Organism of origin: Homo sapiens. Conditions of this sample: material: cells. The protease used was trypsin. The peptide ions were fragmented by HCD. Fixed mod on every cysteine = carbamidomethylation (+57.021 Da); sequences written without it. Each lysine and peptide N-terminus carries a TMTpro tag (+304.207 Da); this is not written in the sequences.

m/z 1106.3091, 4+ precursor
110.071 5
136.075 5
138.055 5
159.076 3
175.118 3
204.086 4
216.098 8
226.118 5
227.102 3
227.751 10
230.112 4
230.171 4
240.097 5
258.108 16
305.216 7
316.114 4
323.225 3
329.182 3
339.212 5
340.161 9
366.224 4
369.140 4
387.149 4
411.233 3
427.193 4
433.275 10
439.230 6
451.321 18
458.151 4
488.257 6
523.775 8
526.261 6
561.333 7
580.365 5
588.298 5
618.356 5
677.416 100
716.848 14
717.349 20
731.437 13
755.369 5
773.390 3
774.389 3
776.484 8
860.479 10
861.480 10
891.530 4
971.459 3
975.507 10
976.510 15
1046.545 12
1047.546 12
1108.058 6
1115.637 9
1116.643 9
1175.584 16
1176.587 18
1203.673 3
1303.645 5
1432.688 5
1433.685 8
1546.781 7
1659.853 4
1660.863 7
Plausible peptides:
1. QQGLEDAEQELLSDDASSVSQIQSQTQSPQNVPEK: very likely, 90%
Mods: only the fixed ones; Monoisotopic mass: 4421.1967 Da; Precursor error: +2.4 ppm; Bonds covered: 15 of 34; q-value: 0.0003; Taxon: Homo sapiens; Neutral mass: 4421.207 Da; Stretches of unproven order: L11-S28, P29-N31
Ions assigned: y3 (677.416), y1 (451.321), b8+i (1176.587), int(EQ) (258.108), b8 (1175.584), b4 (731.437), b7+i (1047.546), b7 (1046.545), b6 (975.507), b5+i (861.480), b1 (433.275), b5 (860.479), y7+i (1116.643), y7 (1115.637), int(PQN) (340.161), y4 (776.484), int(SQ) (216.098), b10+i (1433.685), tag ion (305.216), b2 (561.333), int(PQNV) (439.230), b3 (618.356), b10 (1432.688), int(PQ) (226.118), b9 (1303.645), y3(2+) (339.212), y2 (580.365), int(EQ-H2O) (240.097), int(EDA) (316.114), int(SPQN) (427.193), int(EQE) (387.149), int(QT) (230.112), int(EQE-H2O) (369.140), int(AS) (159.076), int(PE) (227.102), int(SQI) (329.182)